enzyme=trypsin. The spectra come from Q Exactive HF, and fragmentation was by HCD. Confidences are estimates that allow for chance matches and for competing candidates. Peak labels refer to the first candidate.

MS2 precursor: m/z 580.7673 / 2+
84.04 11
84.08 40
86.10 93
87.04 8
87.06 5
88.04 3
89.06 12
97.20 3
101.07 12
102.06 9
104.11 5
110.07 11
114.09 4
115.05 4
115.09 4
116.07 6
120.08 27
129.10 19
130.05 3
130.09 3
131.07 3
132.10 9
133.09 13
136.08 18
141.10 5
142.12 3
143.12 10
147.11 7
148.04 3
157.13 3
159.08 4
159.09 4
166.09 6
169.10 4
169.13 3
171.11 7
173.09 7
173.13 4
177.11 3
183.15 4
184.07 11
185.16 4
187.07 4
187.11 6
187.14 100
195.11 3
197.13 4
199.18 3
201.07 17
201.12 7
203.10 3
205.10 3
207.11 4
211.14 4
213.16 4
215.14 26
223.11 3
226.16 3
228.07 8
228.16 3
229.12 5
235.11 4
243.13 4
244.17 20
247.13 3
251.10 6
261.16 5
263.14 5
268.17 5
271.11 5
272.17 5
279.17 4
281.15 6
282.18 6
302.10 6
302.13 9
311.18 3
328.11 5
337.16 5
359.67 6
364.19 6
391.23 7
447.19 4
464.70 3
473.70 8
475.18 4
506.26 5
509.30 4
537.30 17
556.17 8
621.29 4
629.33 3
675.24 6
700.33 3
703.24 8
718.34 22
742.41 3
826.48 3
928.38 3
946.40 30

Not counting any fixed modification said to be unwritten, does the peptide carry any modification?
Yes. Modification(s): N-ethylmaleimide on C3.

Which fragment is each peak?
84.08 [immonium K-NH3] | 86.10 [immonium L/I] | 88.04 [immonium D] | 120.08 [immonium F] | 129.10 [y1-H2O] | 130.09 [y1-NH3] | 147.11 [y1] | 187.14 [a2] | 197.13 [b2-H2O] | 215.14 [b2] | 226.16 [y2-H2O] | 244.17 [y2] | 328.11 [int PDD] | 359.67 [y6++] | 391.23 [y3] | 464.70 [y7-H2O++] | 473.70 [y7++] | 475.18 [int PDDF] | 506.26 [y4] | 556.17 [int C(nem)PDD] | 621.29 [y5] | 700.33 [y6-H2O] | 718.34 [y6] | 928.38 [y7-H2O] | 946.40 [y7]

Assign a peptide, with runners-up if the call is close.
- TIC(nem)PDDFPK: 99%

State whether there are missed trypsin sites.
No site was missed.

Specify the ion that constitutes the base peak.
Assignment for m/z 187.14: a2, i.e. the first 2 residues (TI), charge 1+, minus CO.

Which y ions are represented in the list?
y1, y2, y3, y4, y5, y6 and y7.

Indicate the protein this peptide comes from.
Threonine--tRNA ligase, cytoplasmic (tars-1, P52709), residues 192 to 200.